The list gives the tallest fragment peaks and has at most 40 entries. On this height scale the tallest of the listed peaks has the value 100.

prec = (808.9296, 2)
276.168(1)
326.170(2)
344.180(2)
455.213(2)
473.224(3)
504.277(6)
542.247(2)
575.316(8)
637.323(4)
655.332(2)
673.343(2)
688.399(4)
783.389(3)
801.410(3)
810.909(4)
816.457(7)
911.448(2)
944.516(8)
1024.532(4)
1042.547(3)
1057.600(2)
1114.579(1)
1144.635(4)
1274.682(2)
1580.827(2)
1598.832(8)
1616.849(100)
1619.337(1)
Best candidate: EK(+86.04)ESLQQLAEVTR (prob. 90%)
Modified residues: hydroxyisobutyrylation on K2; Theoretical neutral mass: 1615.8417 Da; Mass error: +1.8 ppm; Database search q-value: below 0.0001; Protein: Glucosidase 2 subunit beta (Prkcsh, O08795); Residues: 123-135; Neutral mass: 1615.845 Da; Residues the ladder does not order: E1-K2, E10-V11, T12-R13
Assignments:
1616.849  prec
944.516  y8
575.316  y5
816.457  y7
504.277  y4
1144.635  y10
688.399  y6
1024.532  b8-H2O
473.224  b3
783.389  b6-H2O
1042.547  b8
1057.600  y9
673.343  b5
455.213  b3-H2O
344.180  b2
911.448  b7-H2O
326.170  b2-H2O
655.332  b5-H2O
542.247  b4-H2O
276.168  y2

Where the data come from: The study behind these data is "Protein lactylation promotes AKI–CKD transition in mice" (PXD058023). Taxon: Mus musculus. The protease used was trypsin. Instrument | timsTOF Pro. Processing: isotope clusters collapsed and converted to charge 1; other peaks left as measured.